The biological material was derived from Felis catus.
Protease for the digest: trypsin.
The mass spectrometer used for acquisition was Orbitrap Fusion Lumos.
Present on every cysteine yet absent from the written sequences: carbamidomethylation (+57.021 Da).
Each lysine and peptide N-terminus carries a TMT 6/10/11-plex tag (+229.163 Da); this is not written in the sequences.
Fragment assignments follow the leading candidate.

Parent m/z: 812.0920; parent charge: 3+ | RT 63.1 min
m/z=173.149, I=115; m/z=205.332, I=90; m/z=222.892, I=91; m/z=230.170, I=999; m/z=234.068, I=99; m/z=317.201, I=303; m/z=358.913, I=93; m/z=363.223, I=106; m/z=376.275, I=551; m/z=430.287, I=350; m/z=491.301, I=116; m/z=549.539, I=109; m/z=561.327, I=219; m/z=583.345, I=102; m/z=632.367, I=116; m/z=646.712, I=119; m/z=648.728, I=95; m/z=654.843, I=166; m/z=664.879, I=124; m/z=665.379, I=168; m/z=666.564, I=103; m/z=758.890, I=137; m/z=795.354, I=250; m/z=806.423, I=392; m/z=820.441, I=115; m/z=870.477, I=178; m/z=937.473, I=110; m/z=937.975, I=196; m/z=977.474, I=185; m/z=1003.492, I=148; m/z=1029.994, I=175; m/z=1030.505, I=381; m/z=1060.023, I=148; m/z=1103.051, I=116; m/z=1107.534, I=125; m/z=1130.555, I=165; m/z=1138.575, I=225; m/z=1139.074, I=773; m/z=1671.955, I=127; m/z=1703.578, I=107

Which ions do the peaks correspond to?
376.275 is y1 +K, 491.301 is y2 +D, 583.345 is y6^2, 664.879 is y7^2 +Y, 937.473 is y12^2, 317.201 is b1 +S, 430.287 is b2 +L, 561.327 is b3 +M, 632.367 is b4 +A, 977.474 is b7 +SEE, 1029.994 is b14^2, 806.423 is parent-NH3^3, 230.170 is tag ion, 665.379 is y7^2 isotope, 937.975 is y12^2 isotope, 1030.505 is b14^2 isotope

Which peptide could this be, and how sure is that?
SLMASEEEYSTKEDK [99%]

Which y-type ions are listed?
y1, y2, y6, y7 and y12.

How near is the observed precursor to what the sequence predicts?
The calculated m/z equals 812.0924; accordingly, the error equals -0.5 ppm.

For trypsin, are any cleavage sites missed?
No cut occurred after K12, so the count is 1.

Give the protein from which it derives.
Tropomyosin 2 (TPM2, A0ABI7X2V9), residues 206 to 220.